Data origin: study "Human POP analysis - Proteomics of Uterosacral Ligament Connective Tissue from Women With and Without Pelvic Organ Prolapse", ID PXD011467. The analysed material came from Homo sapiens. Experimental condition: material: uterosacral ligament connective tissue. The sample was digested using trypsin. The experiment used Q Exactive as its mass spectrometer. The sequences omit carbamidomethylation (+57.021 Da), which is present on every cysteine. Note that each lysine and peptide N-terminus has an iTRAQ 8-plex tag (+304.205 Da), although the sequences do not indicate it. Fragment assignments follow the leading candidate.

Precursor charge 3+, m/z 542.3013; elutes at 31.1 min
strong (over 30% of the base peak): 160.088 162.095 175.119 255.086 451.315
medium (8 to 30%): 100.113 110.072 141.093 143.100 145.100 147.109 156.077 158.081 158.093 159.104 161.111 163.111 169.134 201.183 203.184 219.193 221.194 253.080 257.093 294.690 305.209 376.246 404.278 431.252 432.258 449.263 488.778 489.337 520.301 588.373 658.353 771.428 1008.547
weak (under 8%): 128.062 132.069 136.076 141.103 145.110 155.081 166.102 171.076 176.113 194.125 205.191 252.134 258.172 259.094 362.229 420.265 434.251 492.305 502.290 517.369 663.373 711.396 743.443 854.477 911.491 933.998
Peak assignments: {"175.119": "y1", "432.258": "y4", "658.353": "y6", "854.477": "y8", "911.491": "y9", "1008.547": "y10", "362.229": "b1", "449.263": "b2", "520.301": "b3", "771.428": "b6", "158.093": "y1-NH3", "431.252": "b2-H2O", "502.290": "b3-H2O", "492.305": "a3"}
Potential peptides:
* GSAPPGPVPEGSIR: 0.99
Modifications: only the fixed ones
Chemical formula: C64[13C]7H117N20[15N]O22
Intensity explained: 17%
Bonds covered: 9 of 13
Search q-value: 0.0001
Source protein: Glutathione S-transferase omega-1 (GSTO1, P78417)
Measured neutral mass: 1623.882 Da
Order not shown by the fragments: P7-V8, P9-E10, G11-I13